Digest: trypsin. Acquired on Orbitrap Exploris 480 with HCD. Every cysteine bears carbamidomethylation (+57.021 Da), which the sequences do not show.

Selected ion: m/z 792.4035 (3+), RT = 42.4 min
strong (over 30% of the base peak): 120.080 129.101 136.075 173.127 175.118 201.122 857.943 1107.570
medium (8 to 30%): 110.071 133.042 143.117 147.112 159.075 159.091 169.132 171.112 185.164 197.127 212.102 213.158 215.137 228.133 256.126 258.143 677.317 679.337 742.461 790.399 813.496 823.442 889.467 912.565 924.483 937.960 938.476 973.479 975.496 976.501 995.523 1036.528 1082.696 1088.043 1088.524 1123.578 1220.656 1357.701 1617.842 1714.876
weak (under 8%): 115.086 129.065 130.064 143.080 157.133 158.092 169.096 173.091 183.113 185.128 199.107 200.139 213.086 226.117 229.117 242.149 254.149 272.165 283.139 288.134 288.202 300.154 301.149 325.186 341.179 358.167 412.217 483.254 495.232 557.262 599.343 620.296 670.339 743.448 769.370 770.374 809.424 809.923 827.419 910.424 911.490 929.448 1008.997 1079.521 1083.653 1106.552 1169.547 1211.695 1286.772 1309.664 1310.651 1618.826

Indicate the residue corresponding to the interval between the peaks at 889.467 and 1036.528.
The match is phenylalanine (F): gap 147.061, residue mass 147.068.

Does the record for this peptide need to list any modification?
No reportable modification.

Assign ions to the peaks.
{"a2": 173.127, "y16++": 857.943, "b2": 201.122, "Y immonium": 136.075, "F immonium": 120.080, "y11": 1107.570, "y1": 175.118, "y7": 677.317, "H immonium": 110.071, "y8": 790.399, "int. VI-CO": 185.164, "y12": 1220.656, "int. LG": 171.112, "y21++": 1088.043, "y10": 1036.528, "b3": 258.143, "y9": 889.467, "int. VI": 213.158, "int. LG-CO": 143.117, "C(cam) immonium": 133.042, "y13": 1357.701, "int. IGG": 228.133, "y15": 1617.842, "y18++": 973.479, "y16": 1714.876, "int. GT": 159.075, "y17++": 937.960, "int. TA": 173.091, "y3-NH3": 358.167, "y19++": 1008.997, "b5-H2O": 412.217, "int. IA": 185.128, "y6": 620.296, "b4-H2O": 341.179, "int. GTAA": 301.149, "int. AA-CO": 115.086, "y17-NH3++": 929.448, "int. PPYH": 495.232, "int. IA-CO": 157.133, "y15++ iso1": 809.923, "int. AA": 143.080, "y21-NH3++": 1079.521, "b2-H2O": 183.113, "y1-NH3": 158.092, "y15++": 809.424, "b6-H2O": 483.254}

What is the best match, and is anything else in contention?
{"SLGTAACPPYHIAFVIGGTSAER": 0.90}

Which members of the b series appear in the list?
b2 and b3.

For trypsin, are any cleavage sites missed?
Missed sites: 0.

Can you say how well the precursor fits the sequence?
Theoretical m/z 792.3986; mass error +6.2 ppm.

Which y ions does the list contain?
y1, y6, y7, y8, y9, y10, y11, y12, y13, y15, y16, y17, y18, y19 and y21.